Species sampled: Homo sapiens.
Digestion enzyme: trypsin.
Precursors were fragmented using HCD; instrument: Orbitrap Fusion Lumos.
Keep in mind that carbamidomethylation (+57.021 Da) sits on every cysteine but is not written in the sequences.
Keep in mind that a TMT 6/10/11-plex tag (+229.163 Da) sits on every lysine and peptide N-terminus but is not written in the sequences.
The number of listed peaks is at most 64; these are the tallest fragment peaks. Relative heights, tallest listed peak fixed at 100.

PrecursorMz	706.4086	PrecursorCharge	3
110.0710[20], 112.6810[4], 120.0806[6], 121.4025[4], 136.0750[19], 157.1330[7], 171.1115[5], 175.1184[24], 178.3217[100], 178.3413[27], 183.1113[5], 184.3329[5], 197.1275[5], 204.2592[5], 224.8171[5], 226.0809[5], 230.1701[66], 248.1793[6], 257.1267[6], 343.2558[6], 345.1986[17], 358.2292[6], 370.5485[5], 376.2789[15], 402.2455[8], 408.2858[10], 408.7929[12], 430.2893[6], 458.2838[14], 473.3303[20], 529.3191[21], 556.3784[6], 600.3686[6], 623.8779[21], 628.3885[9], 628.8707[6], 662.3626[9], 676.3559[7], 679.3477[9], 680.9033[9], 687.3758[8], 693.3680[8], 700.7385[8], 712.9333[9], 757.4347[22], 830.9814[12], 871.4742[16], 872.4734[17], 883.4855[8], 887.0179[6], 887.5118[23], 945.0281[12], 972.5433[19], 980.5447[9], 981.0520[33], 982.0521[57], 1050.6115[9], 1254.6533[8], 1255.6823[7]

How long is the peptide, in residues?
Peptide length = 15 residues.

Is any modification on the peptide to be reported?
Negative.

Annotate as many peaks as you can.
175.1184 y1 +R, 402.2455 y4 +GLG, 693.3680 y6 +YQ, 1050.6115 y7 +K, 623.8779 y9++ +PV, 680.9033 y10++ +N, 345.1986 b1 +D, 458.2838 b2 +L, 529.3191 b3 +A, 628.3885 b4 +V, 757.4347 b5 +E, 871.4742 b6 +N, 712.9333 b9++ +PVK, 887.0179 b12++ +YQG, 430.2893 a2, 700.7385 parent-NH3+++, 136.0750 imm Y, 230.1701 whole tag

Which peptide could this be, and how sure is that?
DLAVENPVKYQGLGR
Est. probability: 99%

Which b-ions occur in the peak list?
b1, b2, b3, b4, b5, b6, b9 and b12.

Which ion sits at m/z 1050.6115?
The signal at m/z 1050.6115 corresponds to y7, namely the last 7 residues (KYQGLGR), charge 1+.

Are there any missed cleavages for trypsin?
Yes: after K9 (1 in all).

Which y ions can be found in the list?
y1, y4, y6, y7, y9 and y10.